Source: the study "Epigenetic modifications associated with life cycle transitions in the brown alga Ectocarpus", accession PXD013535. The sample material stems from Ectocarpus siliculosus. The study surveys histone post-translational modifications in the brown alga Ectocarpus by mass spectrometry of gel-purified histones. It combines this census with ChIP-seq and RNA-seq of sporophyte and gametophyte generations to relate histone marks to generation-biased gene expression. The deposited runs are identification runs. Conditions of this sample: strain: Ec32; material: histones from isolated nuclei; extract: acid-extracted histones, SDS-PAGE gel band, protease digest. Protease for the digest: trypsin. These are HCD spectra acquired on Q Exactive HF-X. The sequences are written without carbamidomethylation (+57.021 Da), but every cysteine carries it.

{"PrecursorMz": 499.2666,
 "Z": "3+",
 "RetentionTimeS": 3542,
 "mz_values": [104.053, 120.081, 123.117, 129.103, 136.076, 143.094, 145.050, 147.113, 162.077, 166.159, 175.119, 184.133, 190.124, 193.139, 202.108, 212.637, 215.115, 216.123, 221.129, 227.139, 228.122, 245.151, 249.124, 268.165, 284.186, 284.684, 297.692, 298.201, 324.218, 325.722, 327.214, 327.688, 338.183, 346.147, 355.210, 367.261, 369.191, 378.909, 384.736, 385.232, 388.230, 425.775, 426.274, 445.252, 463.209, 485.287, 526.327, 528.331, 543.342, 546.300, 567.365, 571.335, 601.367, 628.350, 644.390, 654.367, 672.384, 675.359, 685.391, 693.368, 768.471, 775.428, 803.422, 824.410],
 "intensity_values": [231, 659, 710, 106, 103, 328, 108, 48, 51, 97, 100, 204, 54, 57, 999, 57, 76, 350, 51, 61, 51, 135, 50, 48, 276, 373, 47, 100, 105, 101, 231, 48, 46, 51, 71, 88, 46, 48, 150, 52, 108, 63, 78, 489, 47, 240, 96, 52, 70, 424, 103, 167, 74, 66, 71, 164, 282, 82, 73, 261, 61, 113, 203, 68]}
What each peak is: Imm-M = 104.053 | Imm-F = 120.081 | y1 = 175.119 | b4^2 = 212.637 | y2-NH3 = 215.115 | internal AVP = 268.165 | b3 = 327.214 | b6-H2O^2 = 327.688 | y7-H2O^2 = 338.183 | y4 = 388.230 | y5 = 445.252 | a5 = 543.342 | y6 = 546.300 | b5 = 571.335 | a6 = 644.390 | b6-H2O = 654.367 | b6 = 672.384 | y7-H2O = 675.359 | y7 = 693.368 | a7 = 775.428 | b7 = 803.422 | y8 = 824.410
Peptide matches:
1. RAVPFTMFTGGVGR (prob. 99%)
Mods: none
Bonds covered: 9 of 13
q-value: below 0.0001
Protein's organism: Ectocarpus siliculosus
Order taken from the database: R1-V3, G11-G13